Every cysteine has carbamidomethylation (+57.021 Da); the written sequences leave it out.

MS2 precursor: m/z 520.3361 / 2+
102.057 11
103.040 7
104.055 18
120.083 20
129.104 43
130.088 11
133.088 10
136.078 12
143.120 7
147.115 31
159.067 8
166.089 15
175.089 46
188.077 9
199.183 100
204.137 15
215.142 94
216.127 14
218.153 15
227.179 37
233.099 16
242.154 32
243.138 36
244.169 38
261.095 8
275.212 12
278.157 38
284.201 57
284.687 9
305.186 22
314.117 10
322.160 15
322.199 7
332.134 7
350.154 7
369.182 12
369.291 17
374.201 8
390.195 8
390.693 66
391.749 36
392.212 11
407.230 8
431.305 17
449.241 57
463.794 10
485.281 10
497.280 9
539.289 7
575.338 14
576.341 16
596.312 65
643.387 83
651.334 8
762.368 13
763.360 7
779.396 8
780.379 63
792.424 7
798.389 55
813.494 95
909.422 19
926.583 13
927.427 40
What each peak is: 199.183: a2, 813.494: y8, 643.387: y6, 284.201: b3, 129.104: y1-H2O, 227.179: b2, 147.115: y1, 431.305: y4, 926.583: y9, 275.212: y2, 369.182: int PDGV, 130.088: y1-NH3, 463.794: y9^2, 497.280: int PDGVK, 322.199: y6^2
Peptide candidates:
  LLGLPDGVKK (99%)
Calculated monoisotopic mass: 1038.6437 Da
Error: +13.4 ppm
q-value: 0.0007
Stretches of unproven order: P5-D6, G7-V8

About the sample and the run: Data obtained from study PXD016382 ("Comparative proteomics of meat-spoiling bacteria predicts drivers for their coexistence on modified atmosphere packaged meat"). The digest was prepared with trypsin. Spectra were acquired by HCD fragmentation; the instrument was Q Exactive HF-X.